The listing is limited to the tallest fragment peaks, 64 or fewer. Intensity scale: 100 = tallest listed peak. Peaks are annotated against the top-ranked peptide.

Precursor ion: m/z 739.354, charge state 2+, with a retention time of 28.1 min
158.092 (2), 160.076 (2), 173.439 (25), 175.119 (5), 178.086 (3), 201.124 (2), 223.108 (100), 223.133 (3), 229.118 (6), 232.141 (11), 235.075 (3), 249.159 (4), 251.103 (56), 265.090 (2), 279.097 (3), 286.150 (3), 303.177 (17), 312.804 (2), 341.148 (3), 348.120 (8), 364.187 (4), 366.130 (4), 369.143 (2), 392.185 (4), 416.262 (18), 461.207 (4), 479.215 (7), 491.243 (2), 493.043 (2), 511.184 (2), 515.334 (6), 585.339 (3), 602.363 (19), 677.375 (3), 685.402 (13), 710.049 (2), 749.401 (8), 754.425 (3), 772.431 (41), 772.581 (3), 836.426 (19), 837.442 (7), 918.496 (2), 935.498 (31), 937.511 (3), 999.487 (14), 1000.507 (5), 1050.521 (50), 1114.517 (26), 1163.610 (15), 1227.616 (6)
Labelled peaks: 175.119 -> y1+ +R | 232.141 -> y2+ +G | 303.177 -> y3+ +A | 416.262 -> y4+ +I | 515.334 -> y5+ +V | 602.363 -> y6+ +S | 749.401 -> y7+ +M[Oxidation] | 836.426 -> y8+ +S | 999.487 -> y9+ +Y | 1114.517 -> y10+ +D | 1227.616 -> y11+ +I | 251.103 -> b2+ +SY | 364.187 -> b3+ +I | 479.215 -> b4+ +D | 158.092 -> y1-NH3+ | 286.150 -> y3-NH3+ | 585.339 -> y6-NH3+ | 685.402 -> y7-CH4SO+ | 772.431 -> y8-CH4SO+ | 935.498 -> y9-CH4SO+ | 491.243 -> y9-H2O++ | 1050.521 -> y10-CH4SO+ | 1163.610 -> y11-CH4SO+ | 461.207 -> b4-H2O+ | 223.108 -> a2+ | 201.124 -> internal-ID-CO | 229.118 -> internal-ID | 235.075 -> internal-SM[Oxidation] | 279.097 -> internal-DY | 348.120 -> internal-DYS-H2O | 366.130 -> internal-DYS | 392.185 -> internal-YID
Proposed peptide: SYIDYSM[Oxidation]SVIAGR
Conf.: 99%
PTMs: oxidation on M7; Elemental formula: C64H100N16O22S; Explained intensity: 87%; Bonds covered: 11 of 12; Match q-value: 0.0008; Source protein: DNA gyrase subunit A (gyrA, Q18C90); Location: 19-31; Organism: Clostridioides difficile; Neutral mass: 1476.693 Da; Residues whose order the peaks leave open: S1-Y2

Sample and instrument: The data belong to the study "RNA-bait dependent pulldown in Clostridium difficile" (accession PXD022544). The origin of the sample is Clostridioides difficile 630. Bait RNAs coupled to adaptor-biotin streptavidin Dynabeads M-270; lysate applied, washed, eluted with LDS sample buffer; LC-MS/MS on Orbitrap Fusion. Sample conditions: strain: 630; material: cell lysate; extract: RNA-bait pull-down eluate (streptavidin beads). Enzyme: trypsin. Mass spectrometer Orbitrap Fusion, fragmentation HCD.